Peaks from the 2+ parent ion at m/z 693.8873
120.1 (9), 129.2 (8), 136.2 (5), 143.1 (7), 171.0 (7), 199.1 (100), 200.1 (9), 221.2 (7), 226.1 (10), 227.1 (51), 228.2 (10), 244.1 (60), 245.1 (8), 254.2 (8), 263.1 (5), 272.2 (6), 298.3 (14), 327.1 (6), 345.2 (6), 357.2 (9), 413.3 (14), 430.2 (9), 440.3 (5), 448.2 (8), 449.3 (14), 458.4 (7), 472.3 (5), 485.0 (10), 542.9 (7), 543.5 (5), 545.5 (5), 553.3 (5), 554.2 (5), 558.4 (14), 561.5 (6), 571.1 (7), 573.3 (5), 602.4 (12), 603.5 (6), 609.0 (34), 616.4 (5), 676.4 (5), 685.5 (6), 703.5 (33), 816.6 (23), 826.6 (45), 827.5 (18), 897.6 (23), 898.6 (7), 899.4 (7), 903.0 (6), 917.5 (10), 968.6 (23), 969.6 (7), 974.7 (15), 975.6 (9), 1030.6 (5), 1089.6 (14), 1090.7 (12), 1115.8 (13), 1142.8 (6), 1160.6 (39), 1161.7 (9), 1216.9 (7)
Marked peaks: 199.1 is a2 | 244.1 is y2 | 227.1 is b2 | 1160.6 is y12 | 703.5 is y7 | 816.6 is y8 | 974.7 is y10 | 413.3 is b4 | 1089.6 is y11 | 298.3 is b3 | 602.4 is y6 | 1090.7 is y11 13C | 226.1 is y2-H2O | 917.5 is y9 | 357.2 is y3 | 1161.7 is y12 13C | 975.6 is y10 13C | 129.2 is y1-H2O | 603.5 is y6 13C | 553.3 is b6-H2O | 543.5 is a6 | 1030.6 is b11
Potential peptides: {"LIADGTITGGMIPK": "99%"}
Calculated mass: 1385.7588 Da
Precursor mass error: +0.9 ppm
Intensity explained: 53%
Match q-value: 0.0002
Protein match: Acetylglutamate kinase (argB, A0A1P8QUI4)
Location: 242-255
Organism: Methylorubrum extorquens
Precursor neutral mass: 1385.760 Da
Order not shown by the fragments: G9-M11, P13-K14

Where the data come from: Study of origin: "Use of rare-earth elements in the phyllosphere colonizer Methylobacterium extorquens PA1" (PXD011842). The sample comes from Methylorubrum extorquens PA1. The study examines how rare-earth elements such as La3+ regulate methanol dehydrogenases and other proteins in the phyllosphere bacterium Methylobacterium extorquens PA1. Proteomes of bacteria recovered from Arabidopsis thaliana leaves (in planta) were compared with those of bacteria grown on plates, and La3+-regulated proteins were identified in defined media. Recorded for this sample: strain: PA1; material: bacterial cells. Digestion enzyme: trypsin. MS2 spectra: HCD, acquired on Orbitrap Fusion. Fragment masses are of low resolution, good to about 0.5 m/z.